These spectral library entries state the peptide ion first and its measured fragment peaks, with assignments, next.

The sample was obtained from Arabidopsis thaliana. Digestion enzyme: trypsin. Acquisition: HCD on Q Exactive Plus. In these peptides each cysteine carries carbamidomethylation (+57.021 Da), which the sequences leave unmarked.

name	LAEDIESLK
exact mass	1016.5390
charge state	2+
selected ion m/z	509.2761
#质荷比	相对强度	归属
102.055	0.21	Imm-E
104.053	0.18
110.072	0.36
120.066	0.09
120.081	1.00
129.102	0.42	y1-H2O
130.086	0.21	y1-NH3
136.076	0.45
142.068	0.10
143.081	0.23
147.113	0.29	y1
156.077	0.30
157.097	0.10
157.133	0.41	a2
159.091	0.16
159.112	0.22
171.113	0.08
173.129	0.16
175.119	0.34
185.128	0.24	b2
185.165	0.09
187.089	0.28
187.108	0.11
187.144	0.10
197.128	0.12
201.086	0.08
201.123	0.16
213.087	0.14
235.091	0.14
244.093	0.08
269.161	0.09
272.134	0.09
295.164	0.11
347.228	0.15	y3
388.230	0.08
476.270	0.08	y4
485.284	0.36
832.430	0.08
833.425	0.17	y7
904.458	0.08	y8
END
Match confidence: very strong

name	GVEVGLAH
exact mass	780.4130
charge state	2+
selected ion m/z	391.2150
#质荷比	相对强度	归属
102.055	0.05	Imm-E
109.076	0.23
110.072	0.24	Imm-H
119.049	0.05
120.081	0.07
129.102	0.45	a2
130.086	0.04
131.082	0.11
136.076	0.29
143.118	0.02
147.044	0.03
147.113	0.06
149.023	1.00
156.077	0.37	y1
157.097	0.10	b2
159.077	0.03
166.061	0.02
167.034	0.09
171.113	0.02
171.149	0.05
175.119	0.03
183.113	0.06
201.123	0.04
209.104	0.03	y2-H2O
211.108	0.02
217.082	0.03
218.150	0.03
225.098	0.02
227.114	0.12	y2
243.109	0.03
244.165	0.04
251.150	0.05
279.134	0.05
286.139	0.03	b3
294.181	0.06
312.155	0.02
341.218	0.11	int(VGLA)
350.217	0.02
397.219	0.06	y4
434.223	0.02
END
Match confidence: very strong

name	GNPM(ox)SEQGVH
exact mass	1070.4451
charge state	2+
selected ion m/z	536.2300
#质荷比	相对强度	归属
110.072	0.32	Imm-H
127.050	0.15
149.045	0.08
153.102	0.14
155.045	0.11	b2-NH3
156.077	0.90	y1
167.055	0.32
172.072	0.10	b2
181.097	0.13
199.108	0.04
223.063	0.06
224.103	0.04
239.095	0.08
245.096	0.19	int(PM(ox))
252.098	0.09	b3-NH3
255.145	0.06	y2
281.051	0.05
299.062	1.00
312.166	0.10	y3
332.128	0.05	int(PM(ox)S)
344.976	0.15
359.029	0.13
402.162	0.05	int(SEQG)
415.037	0.21
418.698	0.19	y8-CH4SO^2+
423.199	0.08	y4-NH3
440.227	0.04	y4
441.693	0.06	y8-H2O^2+
450.698	0.32	y8^2+
461.170	0.05	int(PM(ox)SE)
569.267	0.05	y5
638.291	0.03	y6-H2O
653.327	0.04
656.299	0.24	y6
717.322	0.04
739.339	0.10	y7-CH4SO
745.318	0.04
803.334	0.10	y7
836.390	0.05	y8-CH4SO
900.392	0.04	y8
END
Match confidence: very strong

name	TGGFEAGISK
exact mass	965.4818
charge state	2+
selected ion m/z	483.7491
#质荷比	相对强度	归属
102.055	0.07	Imm-E
110.071	0.20
113.071	0.07
120.081	1.00	Imm-F
129.102	0.57	y1-H2O
130.086	0.14	y1-NH3
131.081	0.24	a2
136.075	0.24
143.118	0.15	int(GI-CO)
147.113	0.22	y1
157.097	0.08
159.076	0.37	b2
171.113	0.08	int(GI)
171.149	0.07
173.128	0.18	int(IS-CO)
175.119	0.24
177.102	0.16
187.144	0.10
191.118	0.32
201.122	0.08	int(IS)
204.134	0.11
216.098	0.16	b3
216.133	0.08	y2-H2O
219.113	0.14
233.165	0.07
234.145	0.28	y2
258.144	0.10	int(GIS)
261.155	0.08
270.146	0.07
362.204	0.09
367.199	0.07	y7-H2O^2+
404.250	0.11	y4
475.287	0.18	y5
592.267	0.08
604.329	0.15	y6
649.350	0.12
705.353	0.07
732.326	0.08
808.419	0.08	y8
865.441	0.08	y9
END
Match confidence: very strong

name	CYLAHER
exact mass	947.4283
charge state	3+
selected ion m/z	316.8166
#质荷比	相对强度	归属
102.001	0.12
110.072	0.82	Imm-H
112.087	0.07	Imm-R-NH3
116.017	0.11
116.071	0.08
119.049	0.06
120.081	0.33
127.087	0.06
129.102	0.52
130.065	0.07
130.086	0.31
133.043	0.16	a1
136.076	1.00	Imm-Y
143.118	0.08
147.113	0.43
148.076	0.06
157.134	0.13
159.091	0.18
170.060	0.09
173.128	0.07
175.119	0.49	y1
176.091	0.10
195.088	0.10
209.104	0.13	int(AH)
216.123	0.45
221.114	0.59	y3^2+
244.165	0.11
247.064	0.07
249.160	0.19
256.632	0.23	y4^2+
267.108	0.07	int(HE)
279.080	0.22
296.106	0.10	a2
299.061	0.09
304.161	0.29	y2
313.174	0.10	y5^2+
441.220	0.31	y3
496.262	0.08
512.257	0.52	y4
625.342	0.13	y5
END
Match confidence: very strong